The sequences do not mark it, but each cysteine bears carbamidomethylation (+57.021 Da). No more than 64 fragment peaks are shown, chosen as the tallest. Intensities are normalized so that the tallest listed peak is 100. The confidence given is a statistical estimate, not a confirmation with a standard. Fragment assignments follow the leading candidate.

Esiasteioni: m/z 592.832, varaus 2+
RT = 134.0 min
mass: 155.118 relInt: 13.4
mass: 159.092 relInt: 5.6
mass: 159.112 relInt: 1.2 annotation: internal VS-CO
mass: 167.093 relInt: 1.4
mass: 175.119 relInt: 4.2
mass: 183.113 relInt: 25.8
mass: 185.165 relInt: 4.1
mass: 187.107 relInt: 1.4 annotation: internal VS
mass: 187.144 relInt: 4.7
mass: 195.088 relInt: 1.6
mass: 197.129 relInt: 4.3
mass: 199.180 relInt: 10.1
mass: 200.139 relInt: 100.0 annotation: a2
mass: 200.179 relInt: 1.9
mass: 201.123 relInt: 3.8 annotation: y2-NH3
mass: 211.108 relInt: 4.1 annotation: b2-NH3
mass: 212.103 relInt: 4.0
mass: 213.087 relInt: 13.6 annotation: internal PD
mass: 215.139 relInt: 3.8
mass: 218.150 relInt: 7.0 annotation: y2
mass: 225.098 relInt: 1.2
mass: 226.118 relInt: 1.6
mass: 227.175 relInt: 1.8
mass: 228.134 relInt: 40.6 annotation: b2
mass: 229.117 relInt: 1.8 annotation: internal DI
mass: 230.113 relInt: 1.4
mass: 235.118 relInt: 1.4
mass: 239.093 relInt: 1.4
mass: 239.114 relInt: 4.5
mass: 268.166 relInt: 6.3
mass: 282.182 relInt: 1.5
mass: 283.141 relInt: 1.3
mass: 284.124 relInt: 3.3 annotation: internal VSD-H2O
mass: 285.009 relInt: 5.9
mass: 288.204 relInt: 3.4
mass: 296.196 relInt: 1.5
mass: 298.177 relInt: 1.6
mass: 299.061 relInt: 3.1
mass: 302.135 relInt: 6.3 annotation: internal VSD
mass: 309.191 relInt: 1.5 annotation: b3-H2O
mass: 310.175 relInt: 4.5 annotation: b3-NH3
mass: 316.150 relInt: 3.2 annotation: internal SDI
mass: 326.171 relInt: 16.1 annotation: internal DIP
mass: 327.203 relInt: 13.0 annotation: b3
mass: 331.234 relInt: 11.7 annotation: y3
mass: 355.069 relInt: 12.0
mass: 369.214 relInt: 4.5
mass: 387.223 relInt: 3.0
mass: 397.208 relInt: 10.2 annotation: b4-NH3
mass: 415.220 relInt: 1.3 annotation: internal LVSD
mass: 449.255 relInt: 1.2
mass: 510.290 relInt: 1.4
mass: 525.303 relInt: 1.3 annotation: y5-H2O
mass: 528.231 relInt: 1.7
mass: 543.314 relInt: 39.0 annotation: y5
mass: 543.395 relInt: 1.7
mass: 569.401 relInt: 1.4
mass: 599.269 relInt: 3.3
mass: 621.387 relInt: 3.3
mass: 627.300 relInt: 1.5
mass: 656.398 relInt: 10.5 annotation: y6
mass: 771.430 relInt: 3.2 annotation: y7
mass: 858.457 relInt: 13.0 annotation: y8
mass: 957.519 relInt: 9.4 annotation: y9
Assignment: NLVSDIPDLAK (prob. 99%)
Molecular formula: C52H89N13O18 | Calculated mass: 1183.6449 Da | Bond coverage: 7 of 10 | Protein's organism: Mus musculus | Precursor neutral mass: 1183.649 Da | Stretches of unproven order: N1-L2, P7-D8, A10-K11

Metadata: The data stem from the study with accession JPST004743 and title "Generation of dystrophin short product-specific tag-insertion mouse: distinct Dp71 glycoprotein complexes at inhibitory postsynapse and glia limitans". The sample was prepared from Mus musculus. Anti-HA immunoprecipitation of Dp71 complexes from adult mouse brain tissue; LC-MS/MS on a Q Exactive. The proteins had been digested by trypsin. How were the spectra acquired? On Q Exactive, using HCD.